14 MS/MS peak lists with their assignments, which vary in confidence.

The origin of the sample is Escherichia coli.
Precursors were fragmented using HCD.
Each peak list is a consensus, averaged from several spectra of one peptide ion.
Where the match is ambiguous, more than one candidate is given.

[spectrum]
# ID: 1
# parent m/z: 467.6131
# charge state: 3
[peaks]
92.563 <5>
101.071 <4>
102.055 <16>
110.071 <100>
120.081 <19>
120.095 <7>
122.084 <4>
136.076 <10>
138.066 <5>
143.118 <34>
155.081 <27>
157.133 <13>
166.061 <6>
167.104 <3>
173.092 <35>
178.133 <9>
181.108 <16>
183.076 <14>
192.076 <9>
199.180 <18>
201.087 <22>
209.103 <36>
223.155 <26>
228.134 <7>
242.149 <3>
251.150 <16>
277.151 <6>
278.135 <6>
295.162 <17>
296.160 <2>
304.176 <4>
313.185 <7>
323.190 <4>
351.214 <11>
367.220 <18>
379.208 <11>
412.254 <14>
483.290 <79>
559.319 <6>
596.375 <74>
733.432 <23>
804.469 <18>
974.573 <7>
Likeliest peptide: EALIGLAHIAVQR(+10) (0.99)
Elemental formula: C56[13C]6H107N15[15N]4O17 | Protein: Octaprenyl diphosphate synthase (ispB, P0AD57) | Position in protein: 309-321
Labelled peaks: {"110.071": "immonium H", "483.290": "y4", "596.375": "y5", "209.103": "internal AH", "173.092": "a2", "223.155": "internal HI-CO", "733.432": "y6", "201.087": "b2", "804.469": "y7", "367.220": "y6(2+)", "102.055": "a1", "251.150": "internal HI", "181.108": "internal AH-CO", "183.076": "b2-H2O", "412.254": "y3", "379.208": "internal GLAH", "974.573": "y9", "313.185": "y2", "228.134": "internal VQ", "101.071": "immonium Q", "242.149": "y4(2+)", "296.160": "b3-H2O"}

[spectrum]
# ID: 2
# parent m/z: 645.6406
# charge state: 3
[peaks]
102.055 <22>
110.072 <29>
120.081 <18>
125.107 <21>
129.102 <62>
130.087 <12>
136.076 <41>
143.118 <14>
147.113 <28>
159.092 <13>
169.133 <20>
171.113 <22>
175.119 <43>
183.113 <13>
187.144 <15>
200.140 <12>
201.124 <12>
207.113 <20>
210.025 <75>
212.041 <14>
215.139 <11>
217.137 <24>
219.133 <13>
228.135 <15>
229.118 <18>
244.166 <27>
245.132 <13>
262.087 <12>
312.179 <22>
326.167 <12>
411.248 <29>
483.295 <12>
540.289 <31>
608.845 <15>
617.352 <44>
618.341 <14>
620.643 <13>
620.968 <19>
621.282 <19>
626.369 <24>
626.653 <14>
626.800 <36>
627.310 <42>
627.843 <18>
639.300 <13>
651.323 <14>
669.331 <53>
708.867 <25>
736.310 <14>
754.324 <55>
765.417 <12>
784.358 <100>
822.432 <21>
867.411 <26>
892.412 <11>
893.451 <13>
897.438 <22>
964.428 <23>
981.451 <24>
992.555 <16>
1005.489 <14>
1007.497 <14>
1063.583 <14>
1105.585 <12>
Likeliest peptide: (bio)-C(cam)VNMVADLWHAPAPK (0.90)
Elemental formula: C86H131N23O22S3
Labelled peaks: {"129.102": "y1-H2O", "110.072": "immonium H", "147.113": "y1", "244.166": "y2", "159.092": "immonium W", "130.087": "y1-NH3", "483.295": "y5", "1105.585": "y10"}

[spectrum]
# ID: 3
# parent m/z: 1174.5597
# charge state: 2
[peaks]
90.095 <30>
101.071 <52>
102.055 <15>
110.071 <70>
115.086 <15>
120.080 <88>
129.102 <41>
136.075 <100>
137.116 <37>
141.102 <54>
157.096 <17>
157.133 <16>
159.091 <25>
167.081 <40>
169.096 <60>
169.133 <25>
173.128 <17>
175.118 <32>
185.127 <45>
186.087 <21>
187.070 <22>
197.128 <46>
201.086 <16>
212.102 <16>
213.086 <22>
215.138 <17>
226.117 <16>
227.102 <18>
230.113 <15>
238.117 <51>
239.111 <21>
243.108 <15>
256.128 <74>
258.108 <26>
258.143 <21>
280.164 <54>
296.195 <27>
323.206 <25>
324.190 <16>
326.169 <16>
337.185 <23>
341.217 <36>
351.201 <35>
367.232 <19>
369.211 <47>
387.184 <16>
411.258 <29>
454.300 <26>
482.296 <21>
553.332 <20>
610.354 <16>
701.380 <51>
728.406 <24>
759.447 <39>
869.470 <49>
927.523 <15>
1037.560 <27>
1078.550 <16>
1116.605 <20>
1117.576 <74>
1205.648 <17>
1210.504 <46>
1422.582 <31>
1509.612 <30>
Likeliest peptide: APSLLQLSPDWTSNSC(cam)RGAC(cam)K (0.85)
Elemental formula: C98H158N30O33S2 | Protein: Colicin I receptor (cirA, P17315) | Position in protein: 420-440
Labelled peaks: {"256.128": "b3", "169.096": "b2", "141.102": "a2", "101.071": "immonium Q", "238.117": "b3-H2O", "369.211": "b4", "129.102": "y1-H2O", "341.217": "a4", "351.201": "b4-H2O", "454.300": "a5", "159.091": "immonium W", "482.296": "b5", "610.354": "b6"}

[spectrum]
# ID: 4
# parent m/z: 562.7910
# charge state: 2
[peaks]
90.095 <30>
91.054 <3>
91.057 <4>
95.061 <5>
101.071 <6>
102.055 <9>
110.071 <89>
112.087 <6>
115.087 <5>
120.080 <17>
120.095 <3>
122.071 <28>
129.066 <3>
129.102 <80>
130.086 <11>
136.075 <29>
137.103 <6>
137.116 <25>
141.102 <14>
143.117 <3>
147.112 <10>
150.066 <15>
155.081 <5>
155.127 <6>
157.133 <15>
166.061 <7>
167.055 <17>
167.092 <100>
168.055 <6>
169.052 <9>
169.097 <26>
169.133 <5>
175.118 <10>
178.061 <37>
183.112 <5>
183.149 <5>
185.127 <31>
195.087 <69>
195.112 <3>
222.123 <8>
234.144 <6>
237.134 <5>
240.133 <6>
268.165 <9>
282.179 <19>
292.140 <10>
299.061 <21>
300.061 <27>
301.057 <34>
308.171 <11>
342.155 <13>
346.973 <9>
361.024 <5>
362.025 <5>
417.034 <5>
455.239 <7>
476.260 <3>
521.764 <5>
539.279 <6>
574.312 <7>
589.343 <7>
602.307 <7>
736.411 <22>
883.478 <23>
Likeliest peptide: GHFFLH(cam)PR(cam) (0.90)
Elemental formula: C53H73N17O11 | Protein: Glutamate/gamma-aminobutyrate antiporter (gadC, P63235) | Position in protein: 490-497
Labelled peaks: {"167.092": "a2", "110.071": "immonium H", "195.087": "b2", "120.080": "immonium F", "342.155": "b3", "455.239": "internal FLH(cam)", "602.307": "b5", "574.312": "a5"}

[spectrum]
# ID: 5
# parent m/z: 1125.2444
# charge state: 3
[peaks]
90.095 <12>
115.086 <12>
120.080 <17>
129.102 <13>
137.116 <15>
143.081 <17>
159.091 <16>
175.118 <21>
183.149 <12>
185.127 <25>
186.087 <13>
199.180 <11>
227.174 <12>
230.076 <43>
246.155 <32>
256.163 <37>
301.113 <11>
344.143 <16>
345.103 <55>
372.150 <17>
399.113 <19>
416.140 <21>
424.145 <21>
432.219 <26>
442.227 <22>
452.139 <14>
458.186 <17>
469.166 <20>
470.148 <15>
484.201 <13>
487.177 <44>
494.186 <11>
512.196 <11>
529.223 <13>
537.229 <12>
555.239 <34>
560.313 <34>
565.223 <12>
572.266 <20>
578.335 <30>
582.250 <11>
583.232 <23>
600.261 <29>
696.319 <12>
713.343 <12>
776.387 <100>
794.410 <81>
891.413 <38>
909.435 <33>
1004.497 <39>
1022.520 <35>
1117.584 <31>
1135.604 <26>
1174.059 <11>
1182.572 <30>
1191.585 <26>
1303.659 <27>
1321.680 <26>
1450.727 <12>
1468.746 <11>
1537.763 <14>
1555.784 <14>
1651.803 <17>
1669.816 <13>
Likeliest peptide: M(ox)ITGIQITK(+8)AANDDLLNSFWLLDSEKGEAR (0.90)
Elemental formula: C141[13C]6H237N37[15N]2O49S | Protein: Autonomous glycyl radical cofactor (grcA, P68066) | Position in protein: 1-30
Labelled peaks: {"776.387": "y7", "345.103": "internal NDD", "1004.497": "y9", "891.413": "y8", "560.313": "y5", "246.155": "y2", "1117.584": "y10", "1182.572": "y21(2+)", "1303.659": "y11", "432.219": "y4", "175.118": "y1", "416.140": "internal ANDD", "120.080": "immonium F", "458.186": "internal NDDL", "372.150": "internal AAND", "1651.803": "y14", "159.091": "immonium W", "344.143": "internal DDL", "1537.763": "y13", "1555.784": "b28-H2O(2+)", "1450.727": "y12", "301.113": "internal AND", "1174.059": "y21-NH3(2+)"}

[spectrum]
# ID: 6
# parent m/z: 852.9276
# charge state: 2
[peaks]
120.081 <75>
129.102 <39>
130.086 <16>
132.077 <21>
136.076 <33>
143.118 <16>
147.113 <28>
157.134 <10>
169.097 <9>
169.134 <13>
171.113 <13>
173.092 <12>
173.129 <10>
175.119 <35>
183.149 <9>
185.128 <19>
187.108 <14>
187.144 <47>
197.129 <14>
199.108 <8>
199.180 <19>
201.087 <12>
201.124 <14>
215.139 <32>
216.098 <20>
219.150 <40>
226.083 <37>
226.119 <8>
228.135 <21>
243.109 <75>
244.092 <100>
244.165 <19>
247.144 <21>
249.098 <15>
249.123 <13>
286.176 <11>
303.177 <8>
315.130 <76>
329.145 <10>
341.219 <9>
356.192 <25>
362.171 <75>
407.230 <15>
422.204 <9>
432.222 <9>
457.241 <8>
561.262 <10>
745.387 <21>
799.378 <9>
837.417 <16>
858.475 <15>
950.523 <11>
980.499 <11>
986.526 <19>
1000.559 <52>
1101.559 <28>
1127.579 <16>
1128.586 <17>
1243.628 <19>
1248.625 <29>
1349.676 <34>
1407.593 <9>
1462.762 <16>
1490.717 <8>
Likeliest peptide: TIAEYFQTTSGVYPK (0.99)
Elemental formula: C79H117N17O25
Labelled peaks: {"120.081": "immonium F", "187.144": "a2", "129.102": "y1-H2O", "136.076": "immonium Y", "215.139": "b2", "147.113": "y1", "244.165": "y2", "1128.586": "y10+i", "130.086": "y1-NH3", "1127.579": "y10", "407.230": "y3", "197.129": "b2-H2O", "980.499": "y9", "286.176": "b3", "1490.717": "y13"}

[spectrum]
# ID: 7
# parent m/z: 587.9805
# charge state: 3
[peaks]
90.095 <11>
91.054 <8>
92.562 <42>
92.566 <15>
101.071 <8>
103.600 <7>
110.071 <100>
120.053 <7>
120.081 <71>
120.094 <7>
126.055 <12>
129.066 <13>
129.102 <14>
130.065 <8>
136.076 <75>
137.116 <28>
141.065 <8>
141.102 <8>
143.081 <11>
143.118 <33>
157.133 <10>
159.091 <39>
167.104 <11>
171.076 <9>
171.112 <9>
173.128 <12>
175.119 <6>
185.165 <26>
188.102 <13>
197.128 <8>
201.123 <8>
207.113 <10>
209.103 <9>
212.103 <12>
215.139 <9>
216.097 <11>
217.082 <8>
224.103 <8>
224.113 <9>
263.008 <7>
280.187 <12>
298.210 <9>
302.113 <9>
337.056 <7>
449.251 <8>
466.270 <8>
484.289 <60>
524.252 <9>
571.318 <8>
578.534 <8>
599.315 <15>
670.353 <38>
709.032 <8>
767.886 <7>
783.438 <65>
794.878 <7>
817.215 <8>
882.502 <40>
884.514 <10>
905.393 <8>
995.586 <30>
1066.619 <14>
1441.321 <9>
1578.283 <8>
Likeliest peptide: NTTQNHALVLADWLR(+10) (0.99)
Elemental formula: C71[13C]6H122N20[15N]4O23 | Protein: Uncharacterized protein YeaO (yeaO, P76243) | Position in protein: 99-113
Labelled peaks: {"110.071": "immonium H", "783.438": "y6", "484.289": "y3", "882.502": "y7", "159.091": "immonium W", "670.353": "y5", "995.586": "y8", "599.315": "y4", "1066.619": "y9", "188.102": "a2", "216.097": "b2", "298.210": "y2", "101.071": "immonium Q"}

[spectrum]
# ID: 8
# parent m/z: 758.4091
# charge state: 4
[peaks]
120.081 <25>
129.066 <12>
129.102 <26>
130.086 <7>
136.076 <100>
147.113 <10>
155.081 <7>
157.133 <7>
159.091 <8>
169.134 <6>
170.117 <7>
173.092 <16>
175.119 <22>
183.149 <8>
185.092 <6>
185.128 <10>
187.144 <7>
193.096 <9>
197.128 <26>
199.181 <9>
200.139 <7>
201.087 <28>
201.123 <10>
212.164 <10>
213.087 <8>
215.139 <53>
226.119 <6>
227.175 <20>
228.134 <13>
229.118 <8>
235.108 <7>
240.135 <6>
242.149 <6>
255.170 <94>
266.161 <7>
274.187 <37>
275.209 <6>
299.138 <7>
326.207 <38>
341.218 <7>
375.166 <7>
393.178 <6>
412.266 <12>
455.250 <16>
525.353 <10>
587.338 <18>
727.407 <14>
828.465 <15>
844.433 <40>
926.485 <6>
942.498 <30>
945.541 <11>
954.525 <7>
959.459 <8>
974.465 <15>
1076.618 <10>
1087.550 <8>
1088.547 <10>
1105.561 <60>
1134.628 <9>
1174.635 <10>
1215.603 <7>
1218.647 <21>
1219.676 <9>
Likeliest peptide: (fo)-LLAEAGYTADKPLTINLLYNTSDLHKK (0.90)
Elemental formula: C137H220N34O43 | Protein: Periplasmic oligopeptide-binding protein OppA (oppA, P23843) | Position in protein: 373-399
Labelled peaks: {"136.076": "immonium Y", "255.170": "b2", "1105.561": "y9", "215.139": "internal LT", "326.207": "b3", "942.498": "y8", "201.087": "internal AE", "129.102": "y1-H2O", "197.128": "internal LT-H2O", "1218.647": "y10", "227.175": "a2", "455.250": "b4", "173.092": "internal TA", "727.407": "y6", "228.134": "internal IN", "129.066": "internal AG", "412.266": "y3", "185.128": "internal LA", "1088.547": "y9-H2O+i", "201.123": "internal DL-CO", "147.113": "y1", "525.353": "y4", "1087.550": "y9-H2O", "229.118": "internal DL", "130.086": "y1-NH3", "155.081": "internal TA-H2O", "187.144": "internal LT-CO", "954.525": "b18-H2O(2+)", "157.133": "internal LA-CO", "266.161": "internal HK", "200.139": "internal IN-CO", "341.218": "internal INL", "275.209": "y2", "393.178": "internal AGYT"}

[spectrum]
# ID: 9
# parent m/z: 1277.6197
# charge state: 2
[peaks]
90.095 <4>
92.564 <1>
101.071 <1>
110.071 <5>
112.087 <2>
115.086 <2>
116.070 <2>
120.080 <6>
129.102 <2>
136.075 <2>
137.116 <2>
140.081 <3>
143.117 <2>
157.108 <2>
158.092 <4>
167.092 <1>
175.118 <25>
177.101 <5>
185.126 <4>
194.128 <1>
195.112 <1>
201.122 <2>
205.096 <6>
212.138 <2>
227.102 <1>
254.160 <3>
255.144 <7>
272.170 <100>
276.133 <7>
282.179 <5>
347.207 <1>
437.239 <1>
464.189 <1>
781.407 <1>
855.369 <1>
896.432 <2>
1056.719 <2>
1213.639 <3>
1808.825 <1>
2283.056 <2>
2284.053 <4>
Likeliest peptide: GFAVTPPELTKDDERY(cam)PGHDPR (0.60)
Labelled peaks: {"272.170": "y2", "175.118": "y1", "255.144": "y2-NH3", "276.133": "b3", "205.096": "b2", "120.080": "immonium F", "110.071": "immonium H", "177.101": "a2", "2284.053": "b20+i", "158.092": "y1-NH3", "254.160": "y2-H2O", "2283.056": "b20", "201.122": "internal VT", "112.087": "immonium R-NH3", "157.108": "y1-H2O", "136.075": "immonium Y", "227.102": "internal PE", "195.112": "internal PP", "437.239": "internal PPEL"}

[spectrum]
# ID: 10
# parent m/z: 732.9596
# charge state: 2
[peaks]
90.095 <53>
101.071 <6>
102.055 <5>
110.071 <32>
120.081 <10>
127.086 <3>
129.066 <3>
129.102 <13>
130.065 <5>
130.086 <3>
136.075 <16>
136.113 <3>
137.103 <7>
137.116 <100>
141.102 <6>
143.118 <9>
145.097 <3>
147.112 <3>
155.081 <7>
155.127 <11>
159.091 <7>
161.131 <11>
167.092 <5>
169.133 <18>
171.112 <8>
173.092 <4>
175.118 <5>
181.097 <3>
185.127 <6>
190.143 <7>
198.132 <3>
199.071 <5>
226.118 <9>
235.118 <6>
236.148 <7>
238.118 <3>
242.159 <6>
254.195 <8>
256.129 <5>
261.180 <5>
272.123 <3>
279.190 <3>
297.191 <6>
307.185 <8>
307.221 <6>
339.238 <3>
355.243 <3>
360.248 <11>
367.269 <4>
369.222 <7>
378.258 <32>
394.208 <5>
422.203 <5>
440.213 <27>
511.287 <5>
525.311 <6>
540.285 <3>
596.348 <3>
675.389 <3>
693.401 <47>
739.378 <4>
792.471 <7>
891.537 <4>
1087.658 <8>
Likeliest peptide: VAK(+8)APVVVPAGVDVK(+8) (0.99)
Elemental formula: C55[13C]12H117N13[15N]4O18 | Protein: Large ribosomal subunit protein uL6 (rplF, P0AG55) | Position in protein: 4-18
Labelled peaks: {"137.116": "y1-H2O", "693.401": "y7", "378.258": "b4", "440.213": "internal PAGVD", "360.248": "b4-H2O", "155.127": "y1", "143.118": "a2", "226.118": "internal PAG", "171.112": "b2", "254.195": "y2", "1087.658": "y11", "792.471": "y8", "369.222": "y3", "525.311": "y5", "307.221": "b3", "891.537": "y9", "272.123": "internal GVD", "279.190": "internal AK(+8)A", "675.389": "y7-H2O", "596.348": "y6"}

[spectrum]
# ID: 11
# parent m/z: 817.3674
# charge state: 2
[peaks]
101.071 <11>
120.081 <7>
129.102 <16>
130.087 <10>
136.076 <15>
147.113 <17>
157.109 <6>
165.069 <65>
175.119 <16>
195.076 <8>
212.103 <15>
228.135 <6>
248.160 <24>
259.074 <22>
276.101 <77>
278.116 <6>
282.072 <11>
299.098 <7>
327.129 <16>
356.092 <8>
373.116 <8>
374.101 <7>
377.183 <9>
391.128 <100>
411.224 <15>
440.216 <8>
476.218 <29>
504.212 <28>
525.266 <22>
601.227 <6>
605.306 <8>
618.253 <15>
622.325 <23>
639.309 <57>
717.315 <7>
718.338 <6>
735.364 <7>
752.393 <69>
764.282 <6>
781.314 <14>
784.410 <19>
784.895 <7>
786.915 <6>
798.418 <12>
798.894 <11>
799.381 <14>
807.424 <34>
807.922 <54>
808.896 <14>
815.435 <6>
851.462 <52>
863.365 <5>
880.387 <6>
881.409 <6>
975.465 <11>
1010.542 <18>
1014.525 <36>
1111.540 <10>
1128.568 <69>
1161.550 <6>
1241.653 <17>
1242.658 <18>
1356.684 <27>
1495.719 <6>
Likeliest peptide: LDDEWC(cam)QQAEALR (0.90)
Elemental formula: C68H104N20O25S
Labelled peaks: {"175.119": "y1", "798.418": "y7-NH3", "101.071": "immonium Q", "975.465": "y8", "157.109": "y1-H2O", "1161.550": "y9", "815.435": "y7"}

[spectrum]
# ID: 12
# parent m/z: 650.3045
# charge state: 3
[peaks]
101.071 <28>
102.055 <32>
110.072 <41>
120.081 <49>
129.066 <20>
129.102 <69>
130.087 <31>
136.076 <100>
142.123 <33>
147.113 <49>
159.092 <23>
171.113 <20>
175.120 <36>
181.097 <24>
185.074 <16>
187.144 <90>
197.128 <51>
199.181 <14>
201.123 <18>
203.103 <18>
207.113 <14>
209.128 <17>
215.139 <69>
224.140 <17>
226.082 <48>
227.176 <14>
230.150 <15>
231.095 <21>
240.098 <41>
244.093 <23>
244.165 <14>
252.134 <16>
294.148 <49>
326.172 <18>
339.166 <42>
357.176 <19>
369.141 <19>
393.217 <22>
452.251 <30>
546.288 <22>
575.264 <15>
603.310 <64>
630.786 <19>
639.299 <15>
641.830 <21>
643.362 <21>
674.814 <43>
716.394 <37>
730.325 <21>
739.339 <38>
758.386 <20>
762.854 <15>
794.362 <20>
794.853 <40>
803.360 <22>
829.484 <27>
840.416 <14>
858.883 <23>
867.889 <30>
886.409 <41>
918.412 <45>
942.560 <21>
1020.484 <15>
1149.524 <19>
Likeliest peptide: ITEQEAQEMV(diox)DHLVM(ox)K (0.99)
Elemental formula: C80H133N21O31S2 | Protein: Formate acetyltransferase 1 (pflB, P09373) | Position in protein: 297-312
Labelled peaks: {"187.144": "a2", "129.102": "y1-H2O", "215.139": "b2", "197.128": "b2-H2O", "294.148": "y2", "147.113": "y1", "918.412": "y15(2+)", "674.814": "y11(2+)", "886.409": "y15-CH4SO(2+)", "110.072": "immonium H", "794.853": "y13-NH3(2+)", "739.339": "y12(2+)", "102.055": "immonium E", "130.087": "y1-NH3", "867.889": "y14(2+)", "101.071": "immonium Q", "858.883": "y14-H2O(2+)", "803.360": "y13(2+)", "393.217": "y3", "643.362": "y5", "231.095": "internal TE", "730.325": "y12-H2O(2+)", "794.362": "y13-H2O(2+)", "758.386": "y6", "630.786": "y10-NH3(2+)", "1149.524": "y9", "203.103": "internal TE-CO", "326.172": "b3-H2O", "639.299": "y10(2+)", "1020.484": "y8", "230.150": "y2-CH4SO", "575.264": "y9(2+)"}

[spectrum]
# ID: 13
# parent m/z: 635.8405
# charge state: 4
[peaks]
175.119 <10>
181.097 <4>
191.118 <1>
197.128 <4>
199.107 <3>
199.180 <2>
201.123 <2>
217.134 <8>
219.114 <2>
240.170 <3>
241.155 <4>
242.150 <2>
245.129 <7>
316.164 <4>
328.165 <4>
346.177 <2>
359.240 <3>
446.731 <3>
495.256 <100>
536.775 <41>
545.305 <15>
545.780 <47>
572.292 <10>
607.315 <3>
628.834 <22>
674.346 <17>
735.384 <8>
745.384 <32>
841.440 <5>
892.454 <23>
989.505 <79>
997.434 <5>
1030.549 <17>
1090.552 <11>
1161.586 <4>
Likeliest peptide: MGVRNSAHTLAKLATPFAEGEALR (0.90)
Elemental formula: C110H182N34O33S | Protein: Uncharacterized protein YbiB (ybiB, P30177) | Position in protein: 175-198
Labelled peaks: {"495.256": "y9(2+)", "989.505": "y9", "545.780": "y10(2+)", "536.775": "y10-H2O(2+)", "745.384": "y7", "892.454": "y8", "628.834": "y12-H2O(2+)", "674.346": "y6", "545.305": "y5", "1090.552": "y10", "572.292": "y11-H2O(2+)", "175.119": "y1", "217.134": "internal PF-CO", "245.129": "internal PF", "328.165": "internal TPF-H2O", "181.097": "internal TP-H2O", "316.164": "internal PFA", "1161.586": "y11", "199.107": "internal TP", "446.731": "y8(2+)", "359.240": "y3", "219.114": "internal FA", "346.177": "internal TPF", "191.118": "internal FA-CO"}

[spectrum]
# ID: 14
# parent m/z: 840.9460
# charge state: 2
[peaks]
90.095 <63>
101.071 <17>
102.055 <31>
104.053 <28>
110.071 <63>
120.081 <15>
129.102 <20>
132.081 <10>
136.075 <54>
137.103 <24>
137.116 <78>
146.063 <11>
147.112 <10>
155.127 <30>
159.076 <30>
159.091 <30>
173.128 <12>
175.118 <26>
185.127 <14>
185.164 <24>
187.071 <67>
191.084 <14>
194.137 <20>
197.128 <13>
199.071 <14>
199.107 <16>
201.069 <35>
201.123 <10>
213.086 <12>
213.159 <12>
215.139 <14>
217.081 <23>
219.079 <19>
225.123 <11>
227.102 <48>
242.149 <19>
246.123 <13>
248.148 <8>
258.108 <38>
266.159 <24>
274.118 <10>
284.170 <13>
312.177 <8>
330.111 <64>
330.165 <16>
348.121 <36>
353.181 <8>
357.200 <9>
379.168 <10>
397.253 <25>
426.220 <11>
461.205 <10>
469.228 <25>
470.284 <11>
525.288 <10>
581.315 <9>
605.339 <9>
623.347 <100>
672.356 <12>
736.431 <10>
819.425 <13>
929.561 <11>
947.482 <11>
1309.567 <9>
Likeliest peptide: MSELQYGK(+8)IPELEK(+8) (0.99)
Elemental formula: C62[13C]12H121N13[15N]4O24S | Protein: Chaperone protein ClpB (clpB, P63284) | Position in protein: 498-511
Labelled peaks: {"623.347": "y5", "137.116": "y1-H2O", "330.111": "b3-H2O", "136.075": "immonium Y", "348.121": "b3", "201.069": "b2-H2O", "102.055": "immonium E", "155.127": "y1", "104.053": "immonium M", "397.253": "y3", "469.228": "internal PELE", "266.159": "y2-H2O", "219.079": "b2", "101.071": "immonium Q", "330.165": "internal SEL", "191.084": "a2", "284.170": "y2", "470.284": "internal YGK(+8)I", "929.561": "y8", "736.431": "y6", "461.205": "b4", "357.200": "internal YGK(+8)", "605.339": "y5-H2O"}